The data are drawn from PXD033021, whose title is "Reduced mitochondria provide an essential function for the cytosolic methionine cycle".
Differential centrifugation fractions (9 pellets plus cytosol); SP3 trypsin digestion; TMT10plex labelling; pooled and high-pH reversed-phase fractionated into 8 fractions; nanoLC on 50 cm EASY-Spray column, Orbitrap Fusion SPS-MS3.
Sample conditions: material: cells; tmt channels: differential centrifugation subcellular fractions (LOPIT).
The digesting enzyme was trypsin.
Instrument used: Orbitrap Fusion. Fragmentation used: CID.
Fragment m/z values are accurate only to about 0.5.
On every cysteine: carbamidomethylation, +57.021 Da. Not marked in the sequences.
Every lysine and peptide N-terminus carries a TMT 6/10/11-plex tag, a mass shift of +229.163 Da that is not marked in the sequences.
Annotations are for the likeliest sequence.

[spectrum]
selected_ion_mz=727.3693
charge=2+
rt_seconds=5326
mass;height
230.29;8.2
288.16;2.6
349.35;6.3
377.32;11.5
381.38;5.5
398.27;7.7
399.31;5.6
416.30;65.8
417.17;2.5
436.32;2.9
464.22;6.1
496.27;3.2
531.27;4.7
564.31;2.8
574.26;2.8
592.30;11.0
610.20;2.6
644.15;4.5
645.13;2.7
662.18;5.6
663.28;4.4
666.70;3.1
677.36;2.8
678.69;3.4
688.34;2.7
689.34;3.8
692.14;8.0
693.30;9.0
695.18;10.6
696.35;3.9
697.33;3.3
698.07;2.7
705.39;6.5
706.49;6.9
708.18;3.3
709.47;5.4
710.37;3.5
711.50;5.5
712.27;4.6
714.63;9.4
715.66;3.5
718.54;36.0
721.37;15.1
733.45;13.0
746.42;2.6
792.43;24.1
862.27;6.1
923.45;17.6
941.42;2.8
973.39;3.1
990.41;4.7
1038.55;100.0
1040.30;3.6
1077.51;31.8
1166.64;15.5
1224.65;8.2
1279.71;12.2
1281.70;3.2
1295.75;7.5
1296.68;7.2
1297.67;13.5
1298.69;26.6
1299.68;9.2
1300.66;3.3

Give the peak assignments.
288.16 y2
416.30 y3
531.27 y4
733.45 y6
990.41 y8
1077.51 y9
377.32 b1
464.22 b2
592.30 b3
721.37 b4
792.43 b5
923.45 b6
1038.55 b7
1166.64 b8
1279.71 b9
398.27 y3-H2O
973.39 y8-NH3
574.26 b3-H2O
349.35 a1
436.32 a2
564.31 a3
693.30 a4
718.54 prec-H2O^2+
417.17 y3 isotope

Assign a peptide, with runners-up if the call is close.
FSQEAMDQLR
P(correct): 99%

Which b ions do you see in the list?
b1, b2, b3, b4, b5, b6, b7, b8 and b9.

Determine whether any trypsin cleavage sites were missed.
Missed sites: 0.

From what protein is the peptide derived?
DNA replication licensing factor MCM6 (PAPYR_5824, A0ABQ8UM58), residues 379 to 388.

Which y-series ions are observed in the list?
y2, y3, y4, y6, y8 and y9.